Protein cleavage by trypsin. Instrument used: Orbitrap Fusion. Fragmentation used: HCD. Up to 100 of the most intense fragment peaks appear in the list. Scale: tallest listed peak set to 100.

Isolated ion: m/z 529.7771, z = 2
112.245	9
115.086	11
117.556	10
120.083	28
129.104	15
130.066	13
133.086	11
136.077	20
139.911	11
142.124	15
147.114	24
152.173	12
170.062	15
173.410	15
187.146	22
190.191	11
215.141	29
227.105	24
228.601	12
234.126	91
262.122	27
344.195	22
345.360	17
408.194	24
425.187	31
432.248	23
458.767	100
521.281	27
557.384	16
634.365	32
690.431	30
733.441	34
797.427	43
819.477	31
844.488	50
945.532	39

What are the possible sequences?
1. NFYLLGM(ox)GK, 0.99

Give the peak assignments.
147.114 -> y1, 408.194 -> y4, 521.281 -> y5, 634.365 -> y6, 797.427 -> y7, 262.122 -> b2, 425.187 -> b3, 129.104 -> y1-H2O, 344.195 -> y4-CH4SO, 234.126 -> a2, 120.083 -> immonium F, 136.077 -> immonium Y